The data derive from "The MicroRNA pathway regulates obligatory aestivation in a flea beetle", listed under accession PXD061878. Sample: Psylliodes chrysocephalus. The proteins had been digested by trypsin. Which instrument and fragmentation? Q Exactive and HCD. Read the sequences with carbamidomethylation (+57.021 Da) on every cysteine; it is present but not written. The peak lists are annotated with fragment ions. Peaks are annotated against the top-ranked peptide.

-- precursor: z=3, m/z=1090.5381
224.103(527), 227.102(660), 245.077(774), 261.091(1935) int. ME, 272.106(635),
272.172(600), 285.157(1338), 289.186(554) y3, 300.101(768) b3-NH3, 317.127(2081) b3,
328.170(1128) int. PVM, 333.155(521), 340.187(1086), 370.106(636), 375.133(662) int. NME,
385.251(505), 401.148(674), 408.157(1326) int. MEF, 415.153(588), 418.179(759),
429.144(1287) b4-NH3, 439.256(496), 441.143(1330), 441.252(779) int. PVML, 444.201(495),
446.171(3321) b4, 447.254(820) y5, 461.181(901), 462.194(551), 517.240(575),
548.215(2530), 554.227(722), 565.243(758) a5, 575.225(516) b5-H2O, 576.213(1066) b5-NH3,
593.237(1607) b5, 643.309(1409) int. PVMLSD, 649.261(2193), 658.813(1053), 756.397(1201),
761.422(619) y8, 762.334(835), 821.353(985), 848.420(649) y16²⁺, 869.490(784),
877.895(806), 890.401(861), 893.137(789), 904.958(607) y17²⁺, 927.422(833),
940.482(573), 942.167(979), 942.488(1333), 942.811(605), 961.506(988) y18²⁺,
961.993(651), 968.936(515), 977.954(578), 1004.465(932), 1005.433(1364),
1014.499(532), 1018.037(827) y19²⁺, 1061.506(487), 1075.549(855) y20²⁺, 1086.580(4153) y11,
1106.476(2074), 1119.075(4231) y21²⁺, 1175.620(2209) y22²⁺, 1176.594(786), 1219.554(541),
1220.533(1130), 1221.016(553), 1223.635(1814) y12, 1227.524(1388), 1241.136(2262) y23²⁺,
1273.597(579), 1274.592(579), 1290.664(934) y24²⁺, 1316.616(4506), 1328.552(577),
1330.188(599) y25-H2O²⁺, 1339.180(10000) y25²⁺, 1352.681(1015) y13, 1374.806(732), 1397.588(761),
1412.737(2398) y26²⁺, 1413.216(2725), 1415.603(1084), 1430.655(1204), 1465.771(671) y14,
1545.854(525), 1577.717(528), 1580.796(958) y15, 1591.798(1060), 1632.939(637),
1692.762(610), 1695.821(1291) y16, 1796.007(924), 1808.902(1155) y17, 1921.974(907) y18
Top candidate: ANMEFPVMLSDILLDDIEHPVESVQSAAAK - 0.99
Modifications: none
Matched intensity: 50%
Bonds covered: 20 of 29
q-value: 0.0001
Order not fixed by the main ion series: A1-M3, P20-E22, S23-Q25, S26-A27, A28-K30